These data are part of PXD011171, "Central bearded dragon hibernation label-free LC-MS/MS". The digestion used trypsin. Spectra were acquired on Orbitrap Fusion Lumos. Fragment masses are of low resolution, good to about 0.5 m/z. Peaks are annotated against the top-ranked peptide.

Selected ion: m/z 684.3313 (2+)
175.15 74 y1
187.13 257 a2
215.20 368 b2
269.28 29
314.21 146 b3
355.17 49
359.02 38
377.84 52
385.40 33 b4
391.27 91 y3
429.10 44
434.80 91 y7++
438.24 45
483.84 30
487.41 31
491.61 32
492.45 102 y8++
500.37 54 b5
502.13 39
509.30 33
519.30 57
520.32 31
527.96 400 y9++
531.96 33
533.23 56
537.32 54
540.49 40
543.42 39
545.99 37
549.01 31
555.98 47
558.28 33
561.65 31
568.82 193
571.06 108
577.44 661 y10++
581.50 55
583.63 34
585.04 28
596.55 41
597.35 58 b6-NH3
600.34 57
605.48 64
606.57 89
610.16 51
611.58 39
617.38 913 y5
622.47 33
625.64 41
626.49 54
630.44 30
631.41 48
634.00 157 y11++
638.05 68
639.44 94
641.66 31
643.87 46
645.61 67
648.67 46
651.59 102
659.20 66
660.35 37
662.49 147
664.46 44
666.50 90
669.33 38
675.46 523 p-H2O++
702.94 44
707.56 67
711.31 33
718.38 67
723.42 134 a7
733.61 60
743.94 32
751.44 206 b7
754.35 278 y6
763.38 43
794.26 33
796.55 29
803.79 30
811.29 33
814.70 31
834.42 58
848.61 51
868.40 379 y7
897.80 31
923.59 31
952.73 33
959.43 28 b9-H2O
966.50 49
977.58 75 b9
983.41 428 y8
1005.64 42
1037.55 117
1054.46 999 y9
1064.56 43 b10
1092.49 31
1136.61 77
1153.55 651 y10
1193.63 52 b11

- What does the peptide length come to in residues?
  12 residues long.

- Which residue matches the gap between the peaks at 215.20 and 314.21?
  For a gap of 99.01, the match is valine (V), with residue mass 99.07.

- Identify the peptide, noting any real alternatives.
  TLVADNHPESER
P(correct): 0.99